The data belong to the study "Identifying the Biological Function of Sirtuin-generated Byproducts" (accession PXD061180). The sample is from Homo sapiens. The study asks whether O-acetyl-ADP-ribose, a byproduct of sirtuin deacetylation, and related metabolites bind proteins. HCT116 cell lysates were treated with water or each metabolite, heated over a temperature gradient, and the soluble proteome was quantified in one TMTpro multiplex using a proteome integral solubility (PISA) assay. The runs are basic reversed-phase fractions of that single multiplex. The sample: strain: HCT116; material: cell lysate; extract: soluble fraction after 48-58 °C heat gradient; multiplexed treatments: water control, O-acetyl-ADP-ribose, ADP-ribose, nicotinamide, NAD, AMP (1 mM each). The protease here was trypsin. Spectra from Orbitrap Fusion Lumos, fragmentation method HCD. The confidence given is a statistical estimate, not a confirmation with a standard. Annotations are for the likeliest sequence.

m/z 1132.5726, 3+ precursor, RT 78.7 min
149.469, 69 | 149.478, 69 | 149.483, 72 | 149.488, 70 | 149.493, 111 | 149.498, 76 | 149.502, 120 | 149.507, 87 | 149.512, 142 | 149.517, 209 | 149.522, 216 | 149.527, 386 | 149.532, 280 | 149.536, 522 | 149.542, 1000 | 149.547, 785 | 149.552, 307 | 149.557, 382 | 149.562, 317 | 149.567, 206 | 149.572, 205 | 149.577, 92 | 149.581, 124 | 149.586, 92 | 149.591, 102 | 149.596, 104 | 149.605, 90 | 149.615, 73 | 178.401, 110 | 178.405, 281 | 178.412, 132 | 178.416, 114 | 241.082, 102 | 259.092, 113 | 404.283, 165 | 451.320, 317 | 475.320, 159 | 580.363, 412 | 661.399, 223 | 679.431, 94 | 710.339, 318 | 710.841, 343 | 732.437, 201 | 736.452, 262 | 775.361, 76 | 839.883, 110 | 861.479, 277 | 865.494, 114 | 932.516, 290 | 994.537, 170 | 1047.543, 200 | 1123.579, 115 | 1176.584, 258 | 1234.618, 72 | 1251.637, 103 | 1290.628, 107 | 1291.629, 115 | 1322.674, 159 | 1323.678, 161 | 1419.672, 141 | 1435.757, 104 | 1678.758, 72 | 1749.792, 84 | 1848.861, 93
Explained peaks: 451.32 -> y1 +K[TMTpro]; 580.36 -> y2 +E; 679.43 -> y3 +V; 736.45 -> y4 +G; 865.49 -> y5 +E; 994.54 -> y6 +E; 1123.58 -> y7 +E; 1251.64 -> y8 +Q; 1322.67 -> y9 +A; 1435.76 -> y10 +L; 404.28 -> b1 +[TMTpro]-V; 475.32 -> b2 +A; 661.40 -> b3 +W; 732.44 -> b4 +A; 861.48 -> b5 +E; 932.52 -> b6 +A; 1047.54 -> b7 +D; 1176.58 -> b8 +E; 1290.63 -> b9 +N; 1419.67 -> b10 +E; 1234.62 -> y8-NH3; 1291.63 -> b9 13C; 1323.68 -> y9 13C
Best match: [TMTpro]-VAWAEADENEEEAVILAQEEEGVEK[TMTpro]
Confidence: 0.99
Molecular formula: C135[13C]14H233N31[15N]4O54 | Monoisotopic mass: 3394.6913 Da | Precursor error: +1.4 ppm | Share of listed intensity explained: 34% | Bonds covered: 20 of 24 | Order not shown by the fragments: E11-I15